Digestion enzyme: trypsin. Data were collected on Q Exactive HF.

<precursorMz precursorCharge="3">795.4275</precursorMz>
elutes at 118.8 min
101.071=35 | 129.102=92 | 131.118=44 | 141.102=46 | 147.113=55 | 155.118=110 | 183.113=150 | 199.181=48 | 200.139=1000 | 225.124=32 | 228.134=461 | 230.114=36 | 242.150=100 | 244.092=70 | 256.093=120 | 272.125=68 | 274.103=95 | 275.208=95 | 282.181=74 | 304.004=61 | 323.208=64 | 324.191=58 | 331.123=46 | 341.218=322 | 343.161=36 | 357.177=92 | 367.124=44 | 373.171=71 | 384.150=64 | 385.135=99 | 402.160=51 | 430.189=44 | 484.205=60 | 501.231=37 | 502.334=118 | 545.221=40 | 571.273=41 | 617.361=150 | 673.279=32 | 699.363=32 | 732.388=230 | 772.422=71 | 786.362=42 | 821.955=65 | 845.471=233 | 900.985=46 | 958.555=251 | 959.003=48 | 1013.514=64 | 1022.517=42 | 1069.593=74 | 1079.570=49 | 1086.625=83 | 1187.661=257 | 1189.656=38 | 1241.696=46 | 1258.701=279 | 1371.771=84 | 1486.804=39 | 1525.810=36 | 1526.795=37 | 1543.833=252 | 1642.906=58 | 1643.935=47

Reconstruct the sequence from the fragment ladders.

The neutral mass is 2383.261 Da for the 3+ precursor at m/z 795.4275.

The y series goes from the C-terminus, and its starting value is water plus a proton (19.018):
y1 147.113: +128.095 = K
y2 275.208: +128.095 = K
y4 502.334: +227.126 = possibly A + R, or L/I + N, or Q + V
y5 617.361: +115.027 = D
y6 732.388: +115.027 = D
y7 845.471: +113.083 = L/I
y8 958.555: +113.084 = L/I
y9 1086.625: +128.070 = Q
y10 1187.661: +101.036 = T
y11 1258.701: +71.040 = A
y12 1371.771: +113.070 = L/I
y13 1486.804: +115.033 = D
y14 1543.833: +57.029 = G
y15 1642.906: +99.073 = V
Step from the final y ion to the whole peptide (MH+): 741.36 = an open gap

b ions: N-terminus first, starting mass one proton (1.007):
b2 228.134: +227.127 = possibly A + R, or L/I + N, or Q + V
b3 341.218: +113.084 = L/I

b 341.218 plus y 1642.906 differs from the neutral mass plus two protons by 401.15 = an open gap

So far the sequence reads (227.127 Da)L(401.15 Da)VGDLATQLLDD(227.126 Da)KK, with masses in place of the unread parts. Any L could be I.

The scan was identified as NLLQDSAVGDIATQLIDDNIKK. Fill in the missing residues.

Gap 227.127 -> NL (227.127)
Gap 401.15 -> QDSA (401.155)
Gap 227.126 -> NI (227.127)
The peptide's calculated mass is 2383.259 Da.

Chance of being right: 0.99
Fragment matches: 101.071 immonium Q, 129.102 y1-H2O+, 147.113 y1+, 200.139 a2+, 228.134 b2+, 230.114 int. TQ, 242.150 int. LQ, 244.092 int. QD, 256.093 int. DSA-H2O, 272.125 int. VGD, 274.103 int. DSA, 275.208 y2+, 323.208 b3-H2O+, 324.191 b3-NH3+, 331.123 int. QDS, 341.218 b3+, 343.161 int. DNI, 357.177 int. LQD, 373.171 int. DSAV, 402.160 int. QDSA, 502.334 y4+, 617.361 y5+, 732.388 y6+, 772.422 y14++, 821.955 y15++, 845.471 y7+, 900.985 y17++, 958.555 y8+, 1069.593 y9-NH3+, 1086.625 y9+, 1187.661 y10+, 1258.701 y11+, 1371.771 y12+, 1486.804 y13+, 1525.810 y14-H2O+, 1526.795 y14-NH3+, 1543.833 y14+, 1642.906 y15+